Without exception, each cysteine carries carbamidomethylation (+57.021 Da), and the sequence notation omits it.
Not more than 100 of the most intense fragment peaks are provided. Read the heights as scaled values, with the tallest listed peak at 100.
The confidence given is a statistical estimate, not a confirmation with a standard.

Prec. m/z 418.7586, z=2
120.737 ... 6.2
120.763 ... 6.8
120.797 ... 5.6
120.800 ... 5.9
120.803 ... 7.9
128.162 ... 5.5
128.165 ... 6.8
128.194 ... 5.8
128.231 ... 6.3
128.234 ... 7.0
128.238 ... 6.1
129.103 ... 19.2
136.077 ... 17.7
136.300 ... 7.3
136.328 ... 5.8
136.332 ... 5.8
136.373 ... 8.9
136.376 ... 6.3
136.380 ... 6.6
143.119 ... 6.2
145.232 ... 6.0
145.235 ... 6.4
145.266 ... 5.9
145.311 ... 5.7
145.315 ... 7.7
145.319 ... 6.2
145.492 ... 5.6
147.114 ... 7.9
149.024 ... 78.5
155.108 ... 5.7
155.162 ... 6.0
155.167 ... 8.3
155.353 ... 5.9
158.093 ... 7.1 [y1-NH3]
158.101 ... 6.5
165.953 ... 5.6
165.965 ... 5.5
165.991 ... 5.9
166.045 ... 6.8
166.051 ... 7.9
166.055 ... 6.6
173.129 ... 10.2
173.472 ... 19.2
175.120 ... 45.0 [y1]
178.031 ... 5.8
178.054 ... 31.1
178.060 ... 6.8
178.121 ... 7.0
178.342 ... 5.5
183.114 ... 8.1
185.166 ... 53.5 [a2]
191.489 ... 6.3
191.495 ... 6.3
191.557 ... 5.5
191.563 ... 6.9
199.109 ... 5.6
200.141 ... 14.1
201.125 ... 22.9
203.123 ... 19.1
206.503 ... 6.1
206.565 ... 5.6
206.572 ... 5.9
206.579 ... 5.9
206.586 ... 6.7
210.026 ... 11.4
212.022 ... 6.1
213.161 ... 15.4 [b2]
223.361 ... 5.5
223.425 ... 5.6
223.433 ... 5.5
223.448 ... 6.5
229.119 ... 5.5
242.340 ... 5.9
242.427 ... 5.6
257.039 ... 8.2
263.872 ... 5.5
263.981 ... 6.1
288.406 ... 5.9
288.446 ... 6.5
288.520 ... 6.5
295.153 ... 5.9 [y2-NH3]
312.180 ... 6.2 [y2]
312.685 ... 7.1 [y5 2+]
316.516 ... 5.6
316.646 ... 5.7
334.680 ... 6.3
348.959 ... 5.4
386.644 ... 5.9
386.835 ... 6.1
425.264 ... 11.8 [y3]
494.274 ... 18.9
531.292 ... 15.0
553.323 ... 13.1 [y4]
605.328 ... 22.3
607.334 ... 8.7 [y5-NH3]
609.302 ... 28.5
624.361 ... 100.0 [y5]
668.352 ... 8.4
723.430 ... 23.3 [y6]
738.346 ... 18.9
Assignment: IVAQLHR
Reliability: confident, 99%
Modifications: none
Formula: C37H65N13O9
Calculated monoisotopic mass: 835.5028 Da
Precursor error: -0.2 ppm
Explained intensity: 27%
Bond coverage: 6 of 6
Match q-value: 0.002
From protein: DNA-directed RNA polymerase subunit beta (rpoB, Q1Q128)
Species: Kuenenia stuttgartiensis
Peptide ends: one end was not made by the enzyme

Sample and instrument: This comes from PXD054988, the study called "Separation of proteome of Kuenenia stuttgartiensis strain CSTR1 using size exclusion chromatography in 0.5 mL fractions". The sample analysed here came from Candidatus Kuenenia stuttgartensis. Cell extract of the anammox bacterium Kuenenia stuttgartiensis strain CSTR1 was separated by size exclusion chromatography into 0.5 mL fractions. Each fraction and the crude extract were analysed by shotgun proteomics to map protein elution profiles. Experimental condition: run type: fraction series; strain: CSTR1; material: cell extract; extract: size exclusion fraction F3 (0.5 mL); fraction: F3. Protease for the digest: trypsin. Precursors were fragmented using HCD; instrument: Orbitrap Fusion.